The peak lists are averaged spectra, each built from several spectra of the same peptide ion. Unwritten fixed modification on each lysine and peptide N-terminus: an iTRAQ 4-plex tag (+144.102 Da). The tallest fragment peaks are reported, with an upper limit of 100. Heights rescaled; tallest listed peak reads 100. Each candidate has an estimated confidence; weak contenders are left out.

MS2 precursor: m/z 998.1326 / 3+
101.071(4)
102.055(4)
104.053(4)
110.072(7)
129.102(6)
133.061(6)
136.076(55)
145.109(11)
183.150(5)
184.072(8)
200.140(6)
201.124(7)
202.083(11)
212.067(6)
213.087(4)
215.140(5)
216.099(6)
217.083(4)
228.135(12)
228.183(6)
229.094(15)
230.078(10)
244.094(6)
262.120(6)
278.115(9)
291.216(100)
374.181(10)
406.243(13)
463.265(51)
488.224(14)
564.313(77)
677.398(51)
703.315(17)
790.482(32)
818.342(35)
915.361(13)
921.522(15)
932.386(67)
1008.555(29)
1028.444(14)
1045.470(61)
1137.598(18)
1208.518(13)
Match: NDNTNDNIYNSFNNAESMLLTGDK, secure
PTMs: only the fixed ones
Molecular formula: C119[13C]6H194N34[15N]2O47S
Theoretical neutral mass: 2991.3760 Da
Explained intensity: 92%
Cleavages seen: 15 of 23
Stretches of unproven order: N1-D2, T4-N5, Y9-A15
What each peak is:
291.22 y1
406.24 y2
463.27 y3
564.31 y4
677.40 y5
790.48 y6
921.52 y7
1008.56 y8
1137.60 y9
374.18 b2
488.22 b3
703.32 b5
818.34 b6
932.39 b7
1045.47 b8
915.36 b7-NH3
1028.44 b8-NH3
184.07 int NS-H2O
200.14 int NI-CO
202.08 int NS
215.14 int LT
216.10 int NT
217.08 int ES
228.14 int NI
229.09 int NN
230.08 int DN
262.12 int FN
278.12 int YN
102.06 imm. E
104.05 imm. M
136.08 imm. Y
145.11 tag ion

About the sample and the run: Source species: Plasmodium falciparum. The fragments were produced by HCD.